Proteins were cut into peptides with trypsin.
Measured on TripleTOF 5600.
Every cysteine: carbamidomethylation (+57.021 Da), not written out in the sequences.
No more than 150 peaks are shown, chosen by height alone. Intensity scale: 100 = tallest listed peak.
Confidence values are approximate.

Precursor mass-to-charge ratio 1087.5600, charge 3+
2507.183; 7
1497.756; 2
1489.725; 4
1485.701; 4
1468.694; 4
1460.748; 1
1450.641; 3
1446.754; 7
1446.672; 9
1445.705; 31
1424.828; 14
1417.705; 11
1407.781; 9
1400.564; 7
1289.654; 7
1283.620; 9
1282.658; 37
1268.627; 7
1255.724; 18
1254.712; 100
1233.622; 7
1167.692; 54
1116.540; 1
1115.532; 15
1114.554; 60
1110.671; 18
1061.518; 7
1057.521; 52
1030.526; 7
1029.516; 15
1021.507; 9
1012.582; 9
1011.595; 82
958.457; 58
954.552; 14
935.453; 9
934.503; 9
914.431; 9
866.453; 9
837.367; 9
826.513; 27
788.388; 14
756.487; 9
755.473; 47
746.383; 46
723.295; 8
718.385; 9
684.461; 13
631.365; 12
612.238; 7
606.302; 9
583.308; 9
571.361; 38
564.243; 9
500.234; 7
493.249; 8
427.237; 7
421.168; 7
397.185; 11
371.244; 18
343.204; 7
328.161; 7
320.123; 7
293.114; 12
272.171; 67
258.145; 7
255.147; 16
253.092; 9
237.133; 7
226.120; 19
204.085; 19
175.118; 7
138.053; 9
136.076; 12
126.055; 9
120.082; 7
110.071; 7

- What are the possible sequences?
  [Gln->pyro-Glu]-QVALVHDPDVGPAYEFDGISGVGQAALSLVPR [0.99]

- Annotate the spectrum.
  imm(H) at 110.071 | imm(F) at 120.082 | imm(Y) at 136.076 | y1 at 175.118 | int. GPA at 226.120 | int. VH at 237.133 | int. HD at 253.092 | y2-NH3 at 255.147 | int. GIS at 258.145 | y2 at 272.171 | int. YE at 293.114 | int. FDG at 320.123 | int. GQAA at 328.161 | y3 at 371.244 | y5 at 571.361 | b12 2+ at 606.302 | b6 at 631.365 | a7 at 718.385 | int. PAYEFD at 723.295 | b7 at 746.383 | y7 at 755.473 | y8 at 826.513 | b9 at 958.457 | y10 at 1011.595 | b10 at 1057.521 | y11 at 1110.671 | b11 at 1114.554 | y12 at 1167.692 | y13 at 1254.712 | y13 isotope at 1255.724 | b13 at 1282.658 | y15-NH3 at 1407.781 | a14 at 1417.705 | y15 at 1424.828 | b14 at 1445.705

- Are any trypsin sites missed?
  Missed cleavages: none.

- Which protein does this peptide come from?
  Collagen alpha-1(XVIII) chain (COL18A1, A0A286ZIL9), residues 480 to 511 (not unique: other genes encoding it, 16).